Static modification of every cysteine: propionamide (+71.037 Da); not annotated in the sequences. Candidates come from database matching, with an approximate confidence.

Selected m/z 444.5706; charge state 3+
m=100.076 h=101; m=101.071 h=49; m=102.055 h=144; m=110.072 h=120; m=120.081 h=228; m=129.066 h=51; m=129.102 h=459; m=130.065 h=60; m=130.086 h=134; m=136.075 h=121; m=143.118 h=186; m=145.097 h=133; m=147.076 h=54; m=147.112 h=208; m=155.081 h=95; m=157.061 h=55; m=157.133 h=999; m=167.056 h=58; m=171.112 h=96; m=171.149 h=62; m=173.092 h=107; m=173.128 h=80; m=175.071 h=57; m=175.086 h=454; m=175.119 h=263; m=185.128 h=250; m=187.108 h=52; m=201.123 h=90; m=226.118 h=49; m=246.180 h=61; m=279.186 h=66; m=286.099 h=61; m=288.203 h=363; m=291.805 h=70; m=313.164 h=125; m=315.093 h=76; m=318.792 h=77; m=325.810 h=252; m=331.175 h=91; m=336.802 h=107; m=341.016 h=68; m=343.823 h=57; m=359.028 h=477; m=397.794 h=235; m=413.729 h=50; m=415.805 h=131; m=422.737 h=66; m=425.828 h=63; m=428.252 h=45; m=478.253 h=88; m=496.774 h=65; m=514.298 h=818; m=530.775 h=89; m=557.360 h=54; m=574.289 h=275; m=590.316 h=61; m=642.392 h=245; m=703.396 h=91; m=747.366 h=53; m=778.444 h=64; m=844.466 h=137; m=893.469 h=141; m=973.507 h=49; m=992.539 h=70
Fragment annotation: imm(E) = 102.055; a2 = 157.133; y1 = 175.119; b2 = 185.128; y2 = 288.203; y6-H2O++ = 413.729; y6++ = 422.737; y7-H2O++ = 478.253; y4 = 514.298; y8++ = 530.775; y9++ = 574.289; y5 = 642.392; y6 = 844.466; y7 = 973.507
Possible peptides:
- ALSSEW[Oxidation]KPEIR (confidence 90%)
PTMs: oxidation on W6
Elemental formula: C59H94N16O19
Cleavages seen: 8 of 10
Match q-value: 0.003
Protein match: Neural cell adhesion molecule 1 (NCAM1, P13591)
Residues: 651-661
Protein's organism: Homo sapiens
Neutral mass: 1330.690 Da

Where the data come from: Sample from Homo sapiens. Pathological Tau was isolated from post-mortem brain tissue of people with different tauopathies to find disease-specific molecular features. This subset compares progressive supranuclear palsy, corticobasal degeneration and Pick's disease in one brain region (Brodmann area 39). Sample conditions: material: brain tissue, Brodmann area 39; extract: sarkosyl-insoluble fraction; clinical group: corticobasal degeneration. The enzyme used for digestion was trypsin. Instrument: Q Exactive HF, HCD.